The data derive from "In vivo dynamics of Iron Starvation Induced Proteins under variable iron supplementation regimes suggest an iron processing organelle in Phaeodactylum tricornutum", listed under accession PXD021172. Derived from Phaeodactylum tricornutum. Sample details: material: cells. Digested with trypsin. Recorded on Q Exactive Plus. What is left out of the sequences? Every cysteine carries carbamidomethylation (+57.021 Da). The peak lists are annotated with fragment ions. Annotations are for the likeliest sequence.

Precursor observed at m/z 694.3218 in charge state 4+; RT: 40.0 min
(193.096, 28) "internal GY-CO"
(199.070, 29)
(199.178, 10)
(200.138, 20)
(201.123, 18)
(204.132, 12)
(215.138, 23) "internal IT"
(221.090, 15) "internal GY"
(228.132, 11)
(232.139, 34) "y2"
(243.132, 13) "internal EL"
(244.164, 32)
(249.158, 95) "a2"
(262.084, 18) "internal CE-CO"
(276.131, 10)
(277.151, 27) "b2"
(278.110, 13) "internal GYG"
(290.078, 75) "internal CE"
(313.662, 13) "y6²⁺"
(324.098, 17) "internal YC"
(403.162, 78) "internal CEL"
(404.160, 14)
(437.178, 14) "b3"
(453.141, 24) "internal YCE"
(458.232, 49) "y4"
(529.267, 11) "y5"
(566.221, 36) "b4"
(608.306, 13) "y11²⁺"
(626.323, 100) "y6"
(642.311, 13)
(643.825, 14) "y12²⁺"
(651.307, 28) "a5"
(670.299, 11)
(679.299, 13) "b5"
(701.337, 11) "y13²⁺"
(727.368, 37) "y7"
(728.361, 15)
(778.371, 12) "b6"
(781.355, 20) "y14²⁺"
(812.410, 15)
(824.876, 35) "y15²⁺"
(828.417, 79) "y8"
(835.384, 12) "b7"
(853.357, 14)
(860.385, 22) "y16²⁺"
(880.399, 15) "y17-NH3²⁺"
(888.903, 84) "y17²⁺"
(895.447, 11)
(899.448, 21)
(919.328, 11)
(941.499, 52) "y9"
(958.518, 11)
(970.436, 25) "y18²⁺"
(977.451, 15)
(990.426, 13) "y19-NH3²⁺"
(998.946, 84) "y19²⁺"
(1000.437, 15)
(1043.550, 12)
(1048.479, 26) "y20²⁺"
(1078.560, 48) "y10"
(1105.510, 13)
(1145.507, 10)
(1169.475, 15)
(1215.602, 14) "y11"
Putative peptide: IYCELVGYGASCDAHHITTPAPEGR (prob. 99%)
Formula: C119H180N34O39S2
Precursor mass error: -0.3 ppm
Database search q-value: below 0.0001
Neutral mass: 2773.258 Da
Residues the ladder does not order: I1-Y2, P22-E23, G24-R25